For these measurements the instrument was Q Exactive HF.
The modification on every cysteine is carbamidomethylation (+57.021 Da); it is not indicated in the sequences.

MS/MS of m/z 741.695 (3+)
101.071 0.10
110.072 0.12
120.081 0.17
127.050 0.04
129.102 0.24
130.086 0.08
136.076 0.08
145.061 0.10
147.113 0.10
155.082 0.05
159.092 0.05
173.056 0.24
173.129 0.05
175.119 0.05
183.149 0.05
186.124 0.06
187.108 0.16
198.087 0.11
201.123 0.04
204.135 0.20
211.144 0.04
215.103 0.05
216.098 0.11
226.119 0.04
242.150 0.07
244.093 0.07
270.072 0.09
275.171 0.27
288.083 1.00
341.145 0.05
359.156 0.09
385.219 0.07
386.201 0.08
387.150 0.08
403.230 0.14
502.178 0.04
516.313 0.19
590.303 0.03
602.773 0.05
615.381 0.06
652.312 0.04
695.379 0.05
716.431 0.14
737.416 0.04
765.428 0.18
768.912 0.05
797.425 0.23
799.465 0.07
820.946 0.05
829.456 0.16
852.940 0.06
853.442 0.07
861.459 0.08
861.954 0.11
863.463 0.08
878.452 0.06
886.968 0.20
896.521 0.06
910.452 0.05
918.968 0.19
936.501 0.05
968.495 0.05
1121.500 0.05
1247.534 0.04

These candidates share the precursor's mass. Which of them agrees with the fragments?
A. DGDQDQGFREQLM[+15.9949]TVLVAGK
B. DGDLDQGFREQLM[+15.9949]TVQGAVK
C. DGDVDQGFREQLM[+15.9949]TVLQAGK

Option C, DGDVDQGFREQLM[+15.9949]TVLQAGK. The b and y ion matches total 6 for A, 4 for B and 19 for C.

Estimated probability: 0.99
Labelled peaks: 288.083 -> b3+; 275.171 -> y3+; 173.056 -> b2+; 129.102 -> y1-H2O+; 797.425 -> y14++; 204.135 -> y2+; 886.968 -> y16-CH4SO++; 516.313 -> y5+; 918.968 -> y16++; 765.428 -> y14-CH4SO++; 120.081 -> imm(F); 187.108 -> y2-NH3+; 829.456 -> y15-CH4SO++; 403.230 -> y4+; 716.431 -> y7+; 861.954 -> y15++ iso1; 216.098 -> internal-DQ-CO; 145.061 -> a2+; 101.071 -> imm(Q); 147.113 -> y1+; 359.156 -> a4+; 270.072 -> b3-H2O+; 386.201 -> y4-NH3+; 861.459 -> y15++; 863.463 -> y8+; 387.150 -> b4+; 130.086 -> y1-NH3+; 853.442 -> y15-NH3++ iso1; 799.465 -> y8-CH4SO+; 242.150 -> internal-QL; 385.219 -> y4-H2O+; 244.093 -> internal-DQ; 852.940 -> y15-NH3++; 186.124 -> y2-H2O+; 615.381 -> y6+; 910.452 -> y16-NH3++; 215.103 -> internal-DV; 695.379 -> y12++; 173.129 -> internal-TV-CO; 768.912 -> y13++; 968.495 -> y17++; 936.501 -> y17-CH4SO++; 1247.534 -> b11+; 502.178 -> b5+; 201.123 -> internal-TV